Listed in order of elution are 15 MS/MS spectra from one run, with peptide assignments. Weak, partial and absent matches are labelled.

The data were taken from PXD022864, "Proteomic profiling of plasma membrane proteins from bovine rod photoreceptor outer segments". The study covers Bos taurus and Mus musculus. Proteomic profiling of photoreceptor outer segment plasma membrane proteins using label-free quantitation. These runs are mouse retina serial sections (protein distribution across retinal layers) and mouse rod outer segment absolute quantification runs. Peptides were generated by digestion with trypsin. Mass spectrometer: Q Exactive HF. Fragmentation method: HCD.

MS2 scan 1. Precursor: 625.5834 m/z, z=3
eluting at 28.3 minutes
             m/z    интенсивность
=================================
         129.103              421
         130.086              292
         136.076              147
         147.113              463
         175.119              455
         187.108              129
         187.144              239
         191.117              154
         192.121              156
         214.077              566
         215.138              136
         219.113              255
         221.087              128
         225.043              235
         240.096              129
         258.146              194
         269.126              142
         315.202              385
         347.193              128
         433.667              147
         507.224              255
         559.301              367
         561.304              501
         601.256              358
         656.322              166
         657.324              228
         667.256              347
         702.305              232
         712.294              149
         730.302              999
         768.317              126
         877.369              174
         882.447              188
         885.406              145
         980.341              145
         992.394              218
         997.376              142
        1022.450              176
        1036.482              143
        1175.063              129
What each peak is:
| m/z | ion |
|---|---|
| 129.103 | y1-H2O |
| 130.086 | y1-NH3 |
| 147.113 | y1 |
| 258.146 | y2-H2O |
| 269.126 | b2-NH3 |
| 347.193 | y3 |
| 507.224 | y4 |
| 601.256 | b5 |
| 667.256 | y5 |
| 702.305 | a6 |
| 712.294 | b6-H2O |
| 730.302 | b6 |
| 877.369 | b7 |
| 980.341 | y8-NH3 |
| 992.394 | b8 |
| 997.376 | y8 |
Putative peptide: EREGEEFDNTC[Carbamidomethyl]C[Carbamidomethyl]AEK at M+1
Confidence: 0.99
Modifications: carbamidomethylation on C11 and carbamidomethylation on C12
Observed mass: 1873.728 Da (M+1 peak)

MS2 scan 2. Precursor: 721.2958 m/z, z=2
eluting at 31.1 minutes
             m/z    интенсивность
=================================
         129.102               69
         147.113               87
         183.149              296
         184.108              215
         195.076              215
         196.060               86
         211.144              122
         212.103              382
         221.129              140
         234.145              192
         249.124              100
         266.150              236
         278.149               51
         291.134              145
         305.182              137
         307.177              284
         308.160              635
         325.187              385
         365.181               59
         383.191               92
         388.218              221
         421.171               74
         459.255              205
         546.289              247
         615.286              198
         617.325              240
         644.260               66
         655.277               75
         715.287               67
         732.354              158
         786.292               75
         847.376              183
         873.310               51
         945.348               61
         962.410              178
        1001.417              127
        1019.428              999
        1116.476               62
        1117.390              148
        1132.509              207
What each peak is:
| m/z | ion |
|---|---|
| 129.102 | y1-H2O |
| 147.113 | y1 |
| 183.149 | internal-PL-CO |
| 184.108 | a2 |
| 195.076 | b2-NH3 |
| 211.144 | internal-PL |
| 212.103 | b2 |
| 234.145 | y2 |
| 305.182 | y3 |
| 307.177 | b3-H2O |
| 308.160 | b3-NH3 |
| 325.187 | b3 |
| 365.181 | b4-NH3 |
| 383.191 | internal-PLGD |
| 388.218 | y4-H3PO4 |
| 459.255 | y5-H3PO4 |
| 546.289 | y6-H3PO4 |
| 615.286 | y13-H3PO4^2 |
| 617.325 | y7-H3PO4 |
| 644.260 | y6 |
| 732.354 | y8-H3PO4 |
| 847.376 | y9-H3PO4 |
| 945.348 | y9 |
| 962.410 | y10-H3PO4 |
| 1019.428 | y11-H3PO4 |
| 1132.509 | y12-H3PO4 |
Putative peptide: NPLGDDDASAT[Phospho]ASK
Confidence: 0.90
Runners-up: NPLGDDDAS[Phospho]ATASK 0.05
Modifications: phosphorylation on T11
Observed mass: 1440.577 Da

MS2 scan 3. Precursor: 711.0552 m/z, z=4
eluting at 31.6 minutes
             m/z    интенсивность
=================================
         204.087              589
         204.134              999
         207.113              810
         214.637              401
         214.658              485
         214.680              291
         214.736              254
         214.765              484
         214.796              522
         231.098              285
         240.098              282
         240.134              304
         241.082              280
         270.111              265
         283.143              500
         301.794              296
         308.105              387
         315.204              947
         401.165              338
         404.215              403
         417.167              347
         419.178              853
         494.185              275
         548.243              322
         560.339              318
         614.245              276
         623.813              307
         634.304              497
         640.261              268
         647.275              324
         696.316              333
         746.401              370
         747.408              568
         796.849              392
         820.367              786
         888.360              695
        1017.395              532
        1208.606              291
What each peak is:
| m/z | ion |
|---|---|
| 204.134 | y2 |
| 240.134 | b2-H2O |
| 404.215 | y4 |
| 634.304 | y6 |
| 696.316 | y13^2 |
| 820.367 | y8 |
| 888.360 | b7 |
| 1017.395 | b8 |
Putative peptide: KEDEQEEETEAEGKEQEGETEAEGK at M+3
Confidence: 0.90
Modifications: none
Observed mass: 2840.192 Da (M+3 peak)

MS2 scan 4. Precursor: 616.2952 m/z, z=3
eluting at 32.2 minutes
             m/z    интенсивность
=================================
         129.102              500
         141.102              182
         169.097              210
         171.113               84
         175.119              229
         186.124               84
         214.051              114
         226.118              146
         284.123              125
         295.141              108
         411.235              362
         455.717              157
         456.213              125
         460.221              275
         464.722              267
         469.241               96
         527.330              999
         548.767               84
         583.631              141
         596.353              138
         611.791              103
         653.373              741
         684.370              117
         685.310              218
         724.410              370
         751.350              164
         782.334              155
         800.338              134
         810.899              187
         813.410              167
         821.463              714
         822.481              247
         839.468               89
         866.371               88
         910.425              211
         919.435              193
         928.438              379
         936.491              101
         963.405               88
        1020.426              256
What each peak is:
| m/z | ion |
|---|---|
| 169.097 | b2-NH3 |
| 175.119 | y1 |
| 186.124 | b2 |
| 226.118 | b5-H2O^2 |
| 284.123 | internal-PGE |
| 411.235 | y9-H3PO4^2 |
| 455.717 | b9-H2O^2 |
| 456.213 | b9-NH3^2 |
| 460.221 | y9^2 |
| 464.722 | b9^2 |
| 469.241 | b5 |
| 527.330 | y5 |
| 548.767 | b11^2 |
| 583.631 | prec-H3PO4^3 |
| 596.353 | y6-H3PO4 |
| 611.791 | b13-H3PO4^2 |
| 653.373 | y7-H3PO4 |
| 685.310 | b7 |
| 724.410 | y8-H3PO4 |
| 751.350 | y7 |
| 810.899 | y17-H3PO4^2 |
| 813.410 | b8 |
| 821.463 | y9-H3PO4 |
| 910.425 | b9-H2O |
| 919.435 | y9 |
| 928.438 | b9 |
| 936.491 | y10-H3PO4 |
Putative peptide: KGPGETDKDPAGS[Phospho]PAALR
Confidence: 0.99
Modifications: phosphorylation on S13
Observed mass: 1845.864 Da

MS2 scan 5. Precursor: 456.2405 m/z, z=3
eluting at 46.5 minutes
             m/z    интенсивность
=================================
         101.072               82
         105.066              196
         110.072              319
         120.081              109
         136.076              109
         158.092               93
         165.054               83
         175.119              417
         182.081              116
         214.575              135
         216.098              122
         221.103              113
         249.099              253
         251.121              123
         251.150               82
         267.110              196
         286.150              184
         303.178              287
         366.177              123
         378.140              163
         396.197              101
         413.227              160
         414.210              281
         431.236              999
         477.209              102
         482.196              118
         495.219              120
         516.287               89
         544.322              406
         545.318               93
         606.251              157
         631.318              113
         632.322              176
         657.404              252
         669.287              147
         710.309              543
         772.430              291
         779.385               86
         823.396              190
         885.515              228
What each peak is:
| m/z | ion |
|---|---|
| 101.072 | Q immonium |
| 110.072 | H immonium |
| 158.092 | y1-NH3 |
| 175.119 | y1 |
| 216.098 | b2 |
| 249.099 | internal-EH-H2O |
| 251.150 | internal-HL |
| 267.110 | internal-EH |
| 286.150 | y2-NH3 |
| 303.178 | y2 |
| 366.177 | internal-HLD |
| 413.227 | y3-H2O |
| 414.210 | y3-NH3 |
| 431.236 | y3 |
| 482.196 | b4 |
| 495.219 | internal-EHLD |
| 544.322 | y4 |
| 657.404 | y5 |
| 710.309 | b6 |
| 772.430 | y6 |
| 823.396 | b7 |
| 885.515 | y7 |
Putative peptide: SQEHLDLLQQR
Confidence: 0.99
Modifications: none
Observed mass: 1365.700 Da

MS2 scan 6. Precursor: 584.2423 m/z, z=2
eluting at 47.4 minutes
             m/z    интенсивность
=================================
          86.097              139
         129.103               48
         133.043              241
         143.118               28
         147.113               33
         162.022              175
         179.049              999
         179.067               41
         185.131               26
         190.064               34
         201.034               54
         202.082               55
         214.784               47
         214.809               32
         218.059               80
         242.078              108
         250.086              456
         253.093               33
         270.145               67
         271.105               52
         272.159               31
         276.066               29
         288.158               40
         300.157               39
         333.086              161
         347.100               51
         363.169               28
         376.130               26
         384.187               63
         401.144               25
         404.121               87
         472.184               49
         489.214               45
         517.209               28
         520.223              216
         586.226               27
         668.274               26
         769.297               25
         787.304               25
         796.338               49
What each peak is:
| m/z | ion |
|---|---|
| 86.097 | L/I immonium |
| 133.043 | C(cam) immonium |
| 179.049 | y1 |
| 190.064 | a2 |
| 202.082 | internal-NS |
| 218.059 | b2 |
| 250.086 | y2 |
| 272.159 | internal-SLA |
| 276.066 | internal-C[Carbamidomethyl]D |
| 300.157 | internal-DAL |
| 333.086 | b3 |
| 347.100 | internal-C[Carbamidomethyl]DA |
| 363.169 | y3 |
| 376.130 | a4 |
| 404.121 | b4 |
| 489.214 | a5 |
| 517.209 | b5 |
| 787.304 | b8-H2O |
Putative peptide: GC[Carbamidomethyl]DALNSSLAC[Carbamidomethyl]
Confidence: 0.99
Modifications: carbamidomethylation on C2 and carbamidomethylation on C11
Observed mass: 1166.470 Da

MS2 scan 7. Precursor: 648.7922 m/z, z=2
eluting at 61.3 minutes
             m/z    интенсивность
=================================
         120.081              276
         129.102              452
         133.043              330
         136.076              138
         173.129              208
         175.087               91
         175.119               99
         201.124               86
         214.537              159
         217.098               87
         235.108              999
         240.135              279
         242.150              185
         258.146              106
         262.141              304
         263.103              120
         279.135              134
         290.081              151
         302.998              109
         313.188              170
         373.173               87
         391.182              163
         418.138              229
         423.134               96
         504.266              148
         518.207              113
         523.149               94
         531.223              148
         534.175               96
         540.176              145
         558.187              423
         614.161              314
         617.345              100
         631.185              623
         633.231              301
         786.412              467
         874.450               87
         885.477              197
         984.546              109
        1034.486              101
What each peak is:
| m/z | ion |
|---|---|
| 120.081 | F immonium |
| 133.043 | C(cam) immonium |
| 235.108 | a2 |
| 262.141 | y2 |
| 263.103 | b2 |
| 373.173 | y3-H2O |
| 391.182 | y3 |
| 418.138 | internal-C[Carbamidomethyl]EQ |
| 423.134 | b3 |
| 504.266 | y4 |
| 531.223 | internal-C[Carbamidomethyl]EQL |
| 617.345 | y5 |
| 874.450 | y7 |
| 1034.486 | y8 |
Putative peptide: DFC[Carbamidomethyl]EQLLEKD
Confidence: 0.99
Modifications: carbamidomethylation on C3
Observed mass: 1295.570 Da

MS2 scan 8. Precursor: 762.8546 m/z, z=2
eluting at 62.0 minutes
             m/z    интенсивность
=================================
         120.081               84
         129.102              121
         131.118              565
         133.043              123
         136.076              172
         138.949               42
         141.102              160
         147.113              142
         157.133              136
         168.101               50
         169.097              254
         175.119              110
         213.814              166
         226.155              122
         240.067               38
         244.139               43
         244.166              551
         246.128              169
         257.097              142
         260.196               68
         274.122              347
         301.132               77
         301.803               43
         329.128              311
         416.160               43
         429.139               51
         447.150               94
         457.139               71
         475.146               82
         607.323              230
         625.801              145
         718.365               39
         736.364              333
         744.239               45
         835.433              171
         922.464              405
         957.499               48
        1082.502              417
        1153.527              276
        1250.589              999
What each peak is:
| m/z | ion |
|---|---|
| 133.043 | C(cam) immonium |
| 141.102 | internal-PA-CO |
| 169.097 | internal-PA |
| 175.119 | y1 |
| 246.128 | a2 |
| 274.122 | b2 |
| 329.128 | internal-C[Carbamidomethyl]PA |
| 416.160 | internal-PAC[Carbamidomethyl]S |
| 607.323 | y5 |
| 625.801 | y11^2 |
| 736.364 | y6 |
| 835.433 | y7 |
| 922.464 | y8 |
| 1082.502 | y9 |
| 1153.527 | y10 |
| 1250.589 | y11 |
Putative peptide: LC[Carbamidomethyl]PAC[Carbamidomethyl]SVESMTLR at M+1
Confidence: 0.99
Modifications: carbamidomethylation on C2 and carbamidomethylation on C5
Observed mass: 1523.695 Da (M+1 peak)

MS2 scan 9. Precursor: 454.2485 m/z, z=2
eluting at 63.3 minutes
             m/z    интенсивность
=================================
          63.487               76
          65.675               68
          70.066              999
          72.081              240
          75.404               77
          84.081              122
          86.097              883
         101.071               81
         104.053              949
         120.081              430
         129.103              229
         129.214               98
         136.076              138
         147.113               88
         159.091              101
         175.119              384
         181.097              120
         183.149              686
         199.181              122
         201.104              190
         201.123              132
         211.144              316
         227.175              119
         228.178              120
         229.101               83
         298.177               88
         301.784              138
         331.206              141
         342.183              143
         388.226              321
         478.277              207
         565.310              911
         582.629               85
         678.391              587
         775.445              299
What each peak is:
| m/z | ion |
|---|---|
| 70.066 | P immonium |
| 72.081 | V immonium |
| 86.097 | L/I immonium |
| 104.053 | M immonium |
| 120.081 | F immonium |
| 175.119 | y1 |
| 183.149 | internal-PL-CO |
| 201.104 | a2 |
| 201.123 | internal-LS |
| 211.144 | internal-PL |
| 229.101 | b2 |
| 298.177 | internal-PLS |
| 331.206 | y3 |
| 342.183 | b3 |
| 388.226 | y7^2 |
| 478.277 | y4 |
| 565.310 | y5 |
| 678.391 | y6 |
| 775.445 | y7 |
Putative peptide: MPLSFGVR at M+1
Confidence: 0.99
Modifications: none
Observed mass: 906.482 Da (M+1 peak)

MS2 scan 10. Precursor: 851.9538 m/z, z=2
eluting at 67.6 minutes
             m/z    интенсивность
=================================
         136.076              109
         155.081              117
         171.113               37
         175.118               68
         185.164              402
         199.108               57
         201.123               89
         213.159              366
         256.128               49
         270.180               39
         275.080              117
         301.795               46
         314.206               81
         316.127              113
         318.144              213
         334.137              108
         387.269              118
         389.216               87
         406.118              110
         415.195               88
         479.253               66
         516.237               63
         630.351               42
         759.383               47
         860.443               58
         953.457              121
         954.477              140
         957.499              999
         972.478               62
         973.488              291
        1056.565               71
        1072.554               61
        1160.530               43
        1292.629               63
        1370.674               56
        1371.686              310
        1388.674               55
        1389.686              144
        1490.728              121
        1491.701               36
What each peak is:
| m/z | ion |
|---|---|
| 136.076 | Y immonium |
| 171.113 | internal-PT-CO |
| 175.118 | y1 |
| 185.164 | a2 |
| 199.108 | internal-PT |
| 201.123 | internal-VT |
| 213.159 | b2 |
| 314.206 | b3 |
| 334.137 | internal-P[Oxidation]GY |
| 387.269 | y3 |
| 479.253 | y8^2 |
| 630.351 | y5 |
| 759.383 | y6 |
| 860.443 | y7 |
| 957.499 | y8 |
| 1056.565 | y9 |
| 1371.686 | y12-H2O |
| 1389.686 | y12 |
| 1490.728 | y13 |
Putative peptide: LVTP[Oxidation]GYVPTEQDVLR
Confidence: 0.65
Observed mass: 1701.893 Da

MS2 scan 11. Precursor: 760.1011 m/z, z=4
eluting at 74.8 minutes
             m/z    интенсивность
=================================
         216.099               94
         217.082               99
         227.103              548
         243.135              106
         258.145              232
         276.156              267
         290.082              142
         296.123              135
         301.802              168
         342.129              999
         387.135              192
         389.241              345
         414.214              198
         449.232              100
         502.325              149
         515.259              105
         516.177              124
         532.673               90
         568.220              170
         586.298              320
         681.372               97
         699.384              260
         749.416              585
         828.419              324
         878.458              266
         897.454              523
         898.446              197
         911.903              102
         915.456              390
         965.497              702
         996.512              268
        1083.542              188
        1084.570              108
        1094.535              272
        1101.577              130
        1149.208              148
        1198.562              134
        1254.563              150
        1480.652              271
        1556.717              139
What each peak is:
| m/z | ion |
|---|---|
| 258.145 | y2-H2O |
| 276.156 | y2 |
| 342.129 | internal-PED |
| 387.135 | internal-PEC[Carbamidomethyl] |
| 389.241 | y3 |
| 414.214 | b3 |
| 502.325 | y4 |
| 515.259 | b4 |
| 516.177 | internal-PEC[Carbamidomethyl]E |
| 586.298 | b5 |
| 681.372 | b6-H2O |
| 699.384 | b6 |
| 828.419 | b7 |
Putative peptide: YLHTALEGM[Oxidation]ANPEDPEC[Carbamidomethyl]ESEGWLLEK at M+3
Confidence: 0.70
Runners-up: YLHTALEGMANPEDPEC[Carbamidomethyl]ESEGW[Oxidation]LLEK at M+3 0.10
Observed mass: 3036.375 Da (M+3 peak)

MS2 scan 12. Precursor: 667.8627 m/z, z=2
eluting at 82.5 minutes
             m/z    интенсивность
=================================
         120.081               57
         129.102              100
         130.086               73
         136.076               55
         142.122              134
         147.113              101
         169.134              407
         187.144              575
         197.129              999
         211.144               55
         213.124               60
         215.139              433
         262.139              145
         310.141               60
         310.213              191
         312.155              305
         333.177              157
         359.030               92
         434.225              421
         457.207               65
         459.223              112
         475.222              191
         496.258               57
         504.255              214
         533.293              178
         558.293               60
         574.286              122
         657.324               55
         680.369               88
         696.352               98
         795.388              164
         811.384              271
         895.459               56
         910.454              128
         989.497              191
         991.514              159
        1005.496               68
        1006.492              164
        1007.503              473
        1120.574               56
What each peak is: no ion series assigned
Putative peptide: unidentified
Observed mass: 1333.711 Da

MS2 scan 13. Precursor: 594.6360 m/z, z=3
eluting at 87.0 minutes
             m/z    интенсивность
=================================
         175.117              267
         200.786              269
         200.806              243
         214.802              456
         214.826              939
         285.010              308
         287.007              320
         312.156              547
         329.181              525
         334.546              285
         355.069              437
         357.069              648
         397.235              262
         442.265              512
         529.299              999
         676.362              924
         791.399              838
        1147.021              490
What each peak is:
| m/z | ion |
|---|---|
| 312.156 | b3-H2O |
| 329.181 | y3 |
| 442.265 | y4 |
| 529.299 | y5 |
| 676.362 | y6 |
| 791.399 | y7 |
Putative peptide: ESIIFGASSVDFSLSGR[Label:13C(6)15N(4)]
Confidence: 0.90
Modifications: a heavy SILAC label on R17
Observed mass: 1780.886 Da

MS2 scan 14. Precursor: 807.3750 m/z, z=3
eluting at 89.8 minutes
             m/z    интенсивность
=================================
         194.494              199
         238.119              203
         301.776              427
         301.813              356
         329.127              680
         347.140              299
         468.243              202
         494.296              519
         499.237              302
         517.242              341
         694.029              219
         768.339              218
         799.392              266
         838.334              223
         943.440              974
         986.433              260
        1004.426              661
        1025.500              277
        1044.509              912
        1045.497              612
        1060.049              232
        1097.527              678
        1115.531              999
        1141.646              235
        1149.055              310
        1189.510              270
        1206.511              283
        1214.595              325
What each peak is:
| m/z | ion |
|---|---|
| 329.127 | b3-H2O |
| 347.140 | b3 |
| 494.296 | y4 |
| 499.237 | b5-H2O |
| 517.242 | b5 |
| 799.392 | y6 |
| 943.440 | y8 |
| 986.433 | b10-H2O |
| 1004.426 | b10 |
| 1044.509 | y9 |
| 1097.527 | y10-H2O |
| 1115.531 | y10 |
| 1206.511 | b12 |
| 1214.595 | y11 |
Putative peptide: VSC[Carbamidomethyl]LGVTDDGMAVATGSW[Trp->Kynurenin]DSFLK
Confidence: 0.40
Observed mass: 2419.103 Da

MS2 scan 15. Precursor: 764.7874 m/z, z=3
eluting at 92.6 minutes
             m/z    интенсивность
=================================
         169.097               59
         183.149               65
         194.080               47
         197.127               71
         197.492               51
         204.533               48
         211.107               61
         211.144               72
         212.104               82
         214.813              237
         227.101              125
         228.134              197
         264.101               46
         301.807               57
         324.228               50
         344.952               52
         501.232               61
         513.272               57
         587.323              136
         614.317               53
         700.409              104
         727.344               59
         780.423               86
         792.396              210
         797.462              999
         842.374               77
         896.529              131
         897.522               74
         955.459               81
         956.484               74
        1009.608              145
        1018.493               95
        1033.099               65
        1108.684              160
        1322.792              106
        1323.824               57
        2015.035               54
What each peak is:
| m/z | ion |
|---|---|
| 183.149 | internal-PL-CO |
| 197.127 | internal-VP |
| 211.107 | b2-NH3 |
| 211.144 | internal-PL |
| 212.104 | internal-PN |
| 228.134 | b2 |
| 324.228 | internal-PLL |
| 587.323 | y5 |
| 614.317 | internal-PNSTLT |
| 700.409 | y6 |
| 797.462 | y7 |
| 896.529 | y8 |
| 1009.608 | y9 |
| 1108.684 | y10 |
Putative peptide: VQPNSTLTKTLVLVPLLANNR at M+1
Confidence: 0.90
Modifications: none
Observed mass: 2291.340 Da (M+1 peak)